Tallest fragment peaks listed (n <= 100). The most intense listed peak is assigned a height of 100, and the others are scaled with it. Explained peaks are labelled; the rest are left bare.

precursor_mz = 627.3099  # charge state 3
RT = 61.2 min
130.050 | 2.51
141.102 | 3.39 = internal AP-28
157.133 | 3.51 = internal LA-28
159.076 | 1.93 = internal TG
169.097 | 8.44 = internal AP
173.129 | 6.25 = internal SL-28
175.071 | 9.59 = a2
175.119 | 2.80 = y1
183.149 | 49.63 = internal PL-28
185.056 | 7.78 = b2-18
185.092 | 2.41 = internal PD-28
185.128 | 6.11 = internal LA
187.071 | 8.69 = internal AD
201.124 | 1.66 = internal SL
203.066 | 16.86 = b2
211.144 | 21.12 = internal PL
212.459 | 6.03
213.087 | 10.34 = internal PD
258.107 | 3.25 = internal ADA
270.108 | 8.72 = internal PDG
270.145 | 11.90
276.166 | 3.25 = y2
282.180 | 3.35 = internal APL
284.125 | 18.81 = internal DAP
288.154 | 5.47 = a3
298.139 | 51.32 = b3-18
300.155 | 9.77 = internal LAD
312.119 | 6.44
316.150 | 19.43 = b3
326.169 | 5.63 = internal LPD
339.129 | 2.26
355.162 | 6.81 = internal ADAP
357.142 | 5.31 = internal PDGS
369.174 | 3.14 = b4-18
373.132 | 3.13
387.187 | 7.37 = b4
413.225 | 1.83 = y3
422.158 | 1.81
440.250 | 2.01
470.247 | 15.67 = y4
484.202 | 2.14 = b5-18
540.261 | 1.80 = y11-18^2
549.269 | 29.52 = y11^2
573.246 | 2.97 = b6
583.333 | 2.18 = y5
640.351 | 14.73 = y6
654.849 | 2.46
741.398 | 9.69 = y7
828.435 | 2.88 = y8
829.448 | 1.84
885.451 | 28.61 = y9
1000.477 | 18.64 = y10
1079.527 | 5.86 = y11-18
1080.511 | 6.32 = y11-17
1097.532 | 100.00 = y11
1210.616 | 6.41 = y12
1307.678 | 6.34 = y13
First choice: DSLADAPLPDGSTGIGHTR
Assignment confidence: 99%
Formula: C78H126N24O30 | Share of listed intensity explained: 93% | Backbone bonds with an ion: 16 of 18 | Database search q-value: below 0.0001 | Source protein: Glutamine--fructose-6-phosphate transaminase (Isomerizing) (glmS, A0ACD4B807)

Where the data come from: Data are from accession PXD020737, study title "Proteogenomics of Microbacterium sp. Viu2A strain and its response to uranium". Taxon: Microbacterium sp. Sample conditions: strain: Viu2A. Digested with trypsin. Instrument = Q Exactive HF.